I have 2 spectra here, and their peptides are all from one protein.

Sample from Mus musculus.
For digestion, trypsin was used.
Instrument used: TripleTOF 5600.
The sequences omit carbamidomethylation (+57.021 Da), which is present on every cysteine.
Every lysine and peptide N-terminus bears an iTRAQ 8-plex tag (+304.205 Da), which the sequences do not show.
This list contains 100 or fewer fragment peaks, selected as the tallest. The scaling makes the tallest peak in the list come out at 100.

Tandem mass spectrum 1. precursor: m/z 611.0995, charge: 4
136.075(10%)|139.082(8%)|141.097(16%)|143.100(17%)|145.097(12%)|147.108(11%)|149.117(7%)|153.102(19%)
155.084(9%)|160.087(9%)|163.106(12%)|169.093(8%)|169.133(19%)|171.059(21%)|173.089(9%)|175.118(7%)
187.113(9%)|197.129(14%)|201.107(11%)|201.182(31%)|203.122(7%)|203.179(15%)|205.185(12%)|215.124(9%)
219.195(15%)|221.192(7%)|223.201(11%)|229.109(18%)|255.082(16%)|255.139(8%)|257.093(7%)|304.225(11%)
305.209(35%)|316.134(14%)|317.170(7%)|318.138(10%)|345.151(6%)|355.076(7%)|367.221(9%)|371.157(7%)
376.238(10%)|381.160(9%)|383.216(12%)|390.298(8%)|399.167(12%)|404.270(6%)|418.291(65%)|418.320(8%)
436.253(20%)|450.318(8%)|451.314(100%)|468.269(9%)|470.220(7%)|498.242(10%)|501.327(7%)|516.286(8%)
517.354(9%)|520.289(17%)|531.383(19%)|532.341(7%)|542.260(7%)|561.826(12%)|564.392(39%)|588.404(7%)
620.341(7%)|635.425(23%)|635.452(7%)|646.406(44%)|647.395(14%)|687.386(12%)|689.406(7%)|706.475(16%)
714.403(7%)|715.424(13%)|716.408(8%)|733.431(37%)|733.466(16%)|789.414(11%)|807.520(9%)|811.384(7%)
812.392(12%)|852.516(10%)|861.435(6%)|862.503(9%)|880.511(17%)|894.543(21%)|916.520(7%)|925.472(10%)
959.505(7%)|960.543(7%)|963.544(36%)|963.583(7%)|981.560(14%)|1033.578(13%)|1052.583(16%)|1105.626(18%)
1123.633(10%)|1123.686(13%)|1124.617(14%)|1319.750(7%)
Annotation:
y1+ 451.314
b1+ 418.291
b3+ 646.406
y2+ 564.392
b4+ 733.431
b6-H2O+ 963.544
intact tag 305.209
y6+ 894.543
b2+ 531.383
b8-H2O+ 1105.626
b5+ 880.511
y4+ 706.475
b7+ 1052.583
int(PMS) 316.134
b6+ 981.560
b4-H2O+ 715.424
y8++ 561.826
a5+ 852.516
b8+ 1123.633
y5+ 807.520
b5-H2O+ 862.503
a1+ 390.298
y3+ 635.452
b10+ 1319.750
y5++ 404.270
Peptide candidates:
1. ILDSFTAAPVPMSTAALK - 0.99

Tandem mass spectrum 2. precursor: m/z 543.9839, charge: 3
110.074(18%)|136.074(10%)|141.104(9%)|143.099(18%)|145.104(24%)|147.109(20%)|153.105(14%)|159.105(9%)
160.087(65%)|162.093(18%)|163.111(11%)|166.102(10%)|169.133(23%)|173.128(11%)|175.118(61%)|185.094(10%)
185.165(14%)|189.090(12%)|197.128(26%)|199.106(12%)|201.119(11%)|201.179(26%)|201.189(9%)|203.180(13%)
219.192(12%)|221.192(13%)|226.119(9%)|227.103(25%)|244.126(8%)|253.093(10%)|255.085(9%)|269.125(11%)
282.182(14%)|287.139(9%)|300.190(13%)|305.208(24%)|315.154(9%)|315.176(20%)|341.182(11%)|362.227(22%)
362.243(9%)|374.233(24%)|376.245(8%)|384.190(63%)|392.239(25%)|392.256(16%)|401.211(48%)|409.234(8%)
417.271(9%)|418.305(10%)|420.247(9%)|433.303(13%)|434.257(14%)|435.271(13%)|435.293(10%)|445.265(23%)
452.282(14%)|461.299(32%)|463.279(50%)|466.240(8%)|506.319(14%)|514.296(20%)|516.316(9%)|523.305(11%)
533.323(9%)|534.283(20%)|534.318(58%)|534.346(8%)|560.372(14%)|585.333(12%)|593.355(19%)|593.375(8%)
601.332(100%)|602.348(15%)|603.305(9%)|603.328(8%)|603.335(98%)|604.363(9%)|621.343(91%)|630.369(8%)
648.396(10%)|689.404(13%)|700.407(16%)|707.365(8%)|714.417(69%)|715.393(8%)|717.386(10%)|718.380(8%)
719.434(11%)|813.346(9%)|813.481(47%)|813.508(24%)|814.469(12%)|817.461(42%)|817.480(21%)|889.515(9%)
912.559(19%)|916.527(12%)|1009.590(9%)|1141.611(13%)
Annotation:
y5+ 601.332
b4-H2O+ 603.335
b4+ 621.343
y6+ 714.417
y3-NH3+ 384.190
y1+ 175.118
b3+ 534.318
b2+ 463.279
y3+ 401.211
y7+ 813.481
int(PV) 197.128
int(PE) 227.103
b1+ 392.239
intact tag 305.208
int(PV-CO) 169.133
b2-H2O+ 445.265
b6+ 817.480
y4+ 514.296
a4+ 593.355
y8+ 912.559
b5-H2O+ 700.407
int(VIS-H2O) 282.182
a3+ 506.319
int(VIS) 300.190
int(PE-CO) 199.106
b7+ 916.527
a2+ 435.293
y9+ 1009.590
y2-NH3+ 287.139
b3-H2O+ 516.316
Peptide candidates:
1. SAASPVVISIPER - 0.99

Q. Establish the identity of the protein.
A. Protein SON (Son, Q9QX47).